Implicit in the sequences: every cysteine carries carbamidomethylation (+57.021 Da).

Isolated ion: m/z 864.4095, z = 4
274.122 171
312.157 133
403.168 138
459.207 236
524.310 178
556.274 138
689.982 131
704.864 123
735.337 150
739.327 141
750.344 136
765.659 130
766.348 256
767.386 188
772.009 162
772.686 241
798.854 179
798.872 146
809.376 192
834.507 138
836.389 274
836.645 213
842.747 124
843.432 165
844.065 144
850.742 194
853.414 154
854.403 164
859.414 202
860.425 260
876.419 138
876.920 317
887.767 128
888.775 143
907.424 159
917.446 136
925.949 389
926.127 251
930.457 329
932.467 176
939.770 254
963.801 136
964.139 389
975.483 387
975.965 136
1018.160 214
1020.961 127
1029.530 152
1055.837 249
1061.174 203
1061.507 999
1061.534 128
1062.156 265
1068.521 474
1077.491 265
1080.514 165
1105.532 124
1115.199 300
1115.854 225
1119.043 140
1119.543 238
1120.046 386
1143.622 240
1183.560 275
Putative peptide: LCEYDLIDLQNAHDGDHGFVLVYQDYLTK, 90%
PTMs: only the fixed ones
Molecular formula: C155H228N38O50S
Mass error: -2.8 ppm
Cleavages seen: 9 of 28
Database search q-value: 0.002
Residues the ladder does not order: L1-C2, D5-L6, D8-L21, Q24-D25, Y26-K29
Assigned peaks: 274.122 b2, 403.168 b3, 524.310 y4, 767.386 y6, 809.376 b21+++, 887.767 y23+++, 907.424 b7, 930.457 y7, 963.801 y25+++, 964.139 y25+++ isotope, 1018.160 y26+++, 1029.530 y8, 1061.174 y27+++

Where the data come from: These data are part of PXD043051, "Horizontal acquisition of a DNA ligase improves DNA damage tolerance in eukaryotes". Species sampled: Adineta vaga. Sample conditions: material: whole animal soluble protein extract. Proteins were proteolysed with trypsin. Acquisition was done on timsTOF Pro.